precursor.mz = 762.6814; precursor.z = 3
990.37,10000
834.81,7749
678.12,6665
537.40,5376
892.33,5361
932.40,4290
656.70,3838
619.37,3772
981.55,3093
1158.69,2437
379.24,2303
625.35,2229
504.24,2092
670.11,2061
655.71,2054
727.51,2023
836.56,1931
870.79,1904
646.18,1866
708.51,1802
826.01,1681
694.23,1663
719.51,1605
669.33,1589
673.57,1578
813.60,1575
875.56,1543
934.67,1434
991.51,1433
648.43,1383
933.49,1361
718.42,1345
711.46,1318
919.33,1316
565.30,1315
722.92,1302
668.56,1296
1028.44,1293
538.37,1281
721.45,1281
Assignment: SGYPVDPTDPEYEQK(carb)SAFGR, 90%
Modifications: carbamylation on K15
Theoretical neutral mass: 2285.0237 Da
Mass error: -0.6 ppm
Share of listed intensity explained: 60%
Bond coverage: 11 of 19
Order not fixed by the main ion series: S1-Y3, P4-V5, P7-D9, P10-E11, Y12-E13, G19-R20
Fragment ions: 990.37: y17++, 834.81: y14++, 678.12: y11++, 537.40: y5, 892.33: y15++, 932.40: b9, 619.37: b6, 1158.69: b11, 379.24: y3, 504.24: b5, 836.56: y7, 708.51: y6, 875.56: b15++, 933.49: b9 iso1, 919.33: b16++, 1028.44: b18++, 538.37: y5 iso1

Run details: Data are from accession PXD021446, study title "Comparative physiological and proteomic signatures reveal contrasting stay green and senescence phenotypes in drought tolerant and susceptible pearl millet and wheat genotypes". The study's record names Triticum aestivum and [Pennisetum] glaucum subsp. monodii. Conditions of this sample: extract: total protein, SDS-PAGE pre-fractionated, in-gel tryptic digest. Digest: trypsin. Peptides were fragmented with CID and the spectra were recorded on LTQ Orbitrap Elite. Low-resolution MS/MS; allow 0.5 m/z on fragment masses.